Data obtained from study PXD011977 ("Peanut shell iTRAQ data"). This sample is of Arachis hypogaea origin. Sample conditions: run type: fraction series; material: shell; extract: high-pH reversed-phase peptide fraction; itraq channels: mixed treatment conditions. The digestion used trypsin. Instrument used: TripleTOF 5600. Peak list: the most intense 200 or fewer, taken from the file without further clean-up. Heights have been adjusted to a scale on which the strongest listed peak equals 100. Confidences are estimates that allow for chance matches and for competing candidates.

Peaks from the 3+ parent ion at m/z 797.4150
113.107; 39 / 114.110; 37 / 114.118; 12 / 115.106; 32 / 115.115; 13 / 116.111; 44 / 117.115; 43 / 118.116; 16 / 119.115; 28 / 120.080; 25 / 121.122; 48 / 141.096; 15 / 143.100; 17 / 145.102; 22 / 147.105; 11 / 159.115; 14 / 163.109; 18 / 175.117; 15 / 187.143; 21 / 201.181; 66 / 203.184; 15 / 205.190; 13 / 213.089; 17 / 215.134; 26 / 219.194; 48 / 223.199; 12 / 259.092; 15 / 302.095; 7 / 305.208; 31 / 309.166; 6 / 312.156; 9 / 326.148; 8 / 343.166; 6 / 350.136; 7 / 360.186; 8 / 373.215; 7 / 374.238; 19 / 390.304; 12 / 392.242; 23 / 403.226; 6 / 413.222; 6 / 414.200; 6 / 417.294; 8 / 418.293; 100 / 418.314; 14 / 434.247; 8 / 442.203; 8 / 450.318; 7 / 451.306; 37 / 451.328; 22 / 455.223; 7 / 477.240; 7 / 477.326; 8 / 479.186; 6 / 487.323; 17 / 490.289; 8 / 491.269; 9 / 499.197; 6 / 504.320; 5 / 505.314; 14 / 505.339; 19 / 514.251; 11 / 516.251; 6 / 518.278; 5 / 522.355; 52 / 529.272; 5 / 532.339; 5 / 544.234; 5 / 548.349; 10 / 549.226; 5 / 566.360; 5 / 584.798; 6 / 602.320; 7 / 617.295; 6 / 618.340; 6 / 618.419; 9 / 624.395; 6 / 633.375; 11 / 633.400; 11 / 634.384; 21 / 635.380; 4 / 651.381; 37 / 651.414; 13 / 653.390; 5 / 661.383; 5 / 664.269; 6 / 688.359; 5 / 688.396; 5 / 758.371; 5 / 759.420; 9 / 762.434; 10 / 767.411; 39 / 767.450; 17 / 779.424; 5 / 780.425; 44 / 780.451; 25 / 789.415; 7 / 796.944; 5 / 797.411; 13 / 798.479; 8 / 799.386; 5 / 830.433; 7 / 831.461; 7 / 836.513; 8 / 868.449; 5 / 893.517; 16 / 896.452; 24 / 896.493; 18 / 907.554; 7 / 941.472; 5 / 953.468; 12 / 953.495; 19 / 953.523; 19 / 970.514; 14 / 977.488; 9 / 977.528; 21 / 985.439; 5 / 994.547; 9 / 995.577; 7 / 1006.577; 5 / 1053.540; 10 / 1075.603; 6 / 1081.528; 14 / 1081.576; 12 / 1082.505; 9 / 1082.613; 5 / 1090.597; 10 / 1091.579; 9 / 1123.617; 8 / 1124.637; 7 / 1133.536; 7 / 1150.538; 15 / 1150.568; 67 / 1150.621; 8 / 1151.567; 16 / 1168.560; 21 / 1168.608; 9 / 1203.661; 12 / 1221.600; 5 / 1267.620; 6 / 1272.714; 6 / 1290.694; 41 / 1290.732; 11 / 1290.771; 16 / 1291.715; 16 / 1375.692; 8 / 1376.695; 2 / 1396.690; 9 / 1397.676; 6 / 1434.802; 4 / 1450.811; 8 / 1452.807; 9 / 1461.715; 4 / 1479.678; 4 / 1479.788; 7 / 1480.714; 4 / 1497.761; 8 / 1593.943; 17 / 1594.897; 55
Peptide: (+304.21)-ISFDEGQSVETLEEAK(+304.21)
Probability: 0.99
PTMs: an iTRAQ 8-plex tag on the N-terminus and an iTRAQ 8-plex tag on K16
Elemental formula: C90[13C]14H168N24[15N]2O37
Theoretical neutral mass: 2389.2474 Da
Precursor mass error: -10.1 ppm
Explained intensity: 38%
Bonds covered: 11 of 15
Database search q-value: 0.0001
Observed mass: 2389.223 Da
Residues the ladder does not order: S2-D4, A15-K16
Fragment assignments: 418.293 b1 | 1150.568 b8-H2O | 522.355 y2 | 121.122 reporter ion | 116.111 reporter ion | 117.115 reporter ion | 113.107 reporter ion | 767.411 b4 | 114.110 reporter ion | 115.106 reporter ion | 119.115 reporter ion | 780.451 y4 | 896.452 b5 | 634.384 b3-H2O | 1168.560 b8 | 977.528 y6-NH3 | 953.495 b6 | 487.323 b2-H2O | 1151.567 b8-H2O isotope | 893.517 y5 | 118.116 reporter ion | 1291.715 y9-H2O | 1081.528 b7 | 115.115 reporter ion | 390.304 a1 | 114.118 reporter ion | 633.375 y3-H2O | 762.434 y4-H2O | 1396.690 b10 | 1123.617 y7 | 1497.761 b11 | 477.326 a2 | 302.095 int DEG | 350.136 int SFD | 624.395 a3 | 1267.620 b9 | 1480.714 b11-NH3